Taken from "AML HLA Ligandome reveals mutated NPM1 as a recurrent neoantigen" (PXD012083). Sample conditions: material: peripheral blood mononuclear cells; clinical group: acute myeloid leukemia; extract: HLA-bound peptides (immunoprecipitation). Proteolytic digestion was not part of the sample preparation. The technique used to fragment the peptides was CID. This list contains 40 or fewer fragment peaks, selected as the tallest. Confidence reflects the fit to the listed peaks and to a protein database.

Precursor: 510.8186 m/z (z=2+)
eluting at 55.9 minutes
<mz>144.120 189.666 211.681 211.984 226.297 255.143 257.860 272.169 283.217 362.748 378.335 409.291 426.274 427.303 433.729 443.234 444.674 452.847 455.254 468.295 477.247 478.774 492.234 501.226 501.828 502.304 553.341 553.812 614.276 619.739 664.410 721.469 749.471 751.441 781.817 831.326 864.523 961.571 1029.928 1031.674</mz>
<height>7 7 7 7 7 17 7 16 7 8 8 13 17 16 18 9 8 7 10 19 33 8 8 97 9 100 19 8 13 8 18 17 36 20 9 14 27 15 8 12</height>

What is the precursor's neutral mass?
Neutral mass: 1019.623 Da; formula: (m/z − 1.00728) × 2.

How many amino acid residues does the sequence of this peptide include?
Peptide length = 9 residues.

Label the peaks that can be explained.
272.169: y2 +PR
664.410: y6
751.441: y7 +S
864.523: y8 +L
553.341: b5
255.143: y2-NH3
502.304: p-NH3^2

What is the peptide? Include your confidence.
{"RLSPVPVPR": "99%"}